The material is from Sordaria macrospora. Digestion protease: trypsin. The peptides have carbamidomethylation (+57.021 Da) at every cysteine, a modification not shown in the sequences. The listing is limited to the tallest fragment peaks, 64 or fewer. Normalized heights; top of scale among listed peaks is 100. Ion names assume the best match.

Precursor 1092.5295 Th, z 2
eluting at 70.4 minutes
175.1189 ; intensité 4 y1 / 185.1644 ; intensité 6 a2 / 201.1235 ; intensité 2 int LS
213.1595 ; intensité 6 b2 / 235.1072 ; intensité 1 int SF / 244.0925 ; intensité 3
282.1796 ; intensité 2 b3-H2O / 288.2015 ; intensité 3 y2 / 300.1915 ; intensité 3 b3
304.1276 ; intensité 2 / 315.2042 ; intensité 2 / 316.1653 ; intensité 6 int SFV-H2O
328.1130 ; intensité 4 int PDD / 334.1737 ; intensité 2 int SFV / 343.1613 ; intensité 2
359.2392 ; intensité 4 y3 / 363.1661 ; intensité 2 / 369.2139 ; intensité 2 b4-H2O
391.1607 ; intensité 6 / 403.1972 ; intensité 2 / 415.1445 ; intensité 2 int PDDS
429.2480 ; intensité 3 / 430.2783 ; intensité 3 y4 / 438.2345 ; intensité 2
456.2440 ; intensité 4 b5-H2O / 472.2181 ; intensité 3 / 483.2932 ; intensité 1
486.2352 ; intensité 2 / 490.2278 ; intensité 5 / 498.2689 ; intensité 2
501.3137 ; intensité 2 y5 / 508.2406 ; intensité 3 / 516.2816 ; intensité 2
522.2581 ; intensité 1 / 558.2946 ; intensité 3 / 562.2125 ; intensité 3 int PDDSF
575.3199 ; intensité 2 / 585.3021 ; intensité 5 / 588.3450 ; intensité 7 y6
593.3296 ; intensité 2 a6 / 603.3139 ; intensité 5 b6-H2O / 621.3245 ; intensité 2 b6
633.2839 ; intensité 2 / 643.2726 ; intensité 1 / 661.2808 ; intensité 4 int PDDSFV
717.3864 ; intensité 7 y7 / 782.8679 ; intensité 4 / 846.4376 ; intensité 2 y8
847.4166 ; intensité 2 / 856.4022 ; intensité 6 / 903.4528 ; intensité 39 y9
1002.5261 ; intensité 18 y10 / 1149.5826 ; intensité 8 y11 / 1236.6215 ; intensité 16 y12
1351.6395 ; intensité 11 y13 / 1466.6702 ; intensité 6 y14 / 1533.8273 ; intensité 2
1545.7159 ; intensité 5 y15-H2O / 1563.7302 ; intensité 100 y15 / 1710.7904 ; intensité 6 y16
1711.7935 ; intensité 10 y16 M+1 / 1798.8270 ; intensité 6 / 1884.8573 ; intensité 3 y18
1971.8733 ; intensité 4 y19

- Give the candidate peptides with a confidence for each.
  VLSSSFPDDSFVGEESAAALR
Match confidence: 99%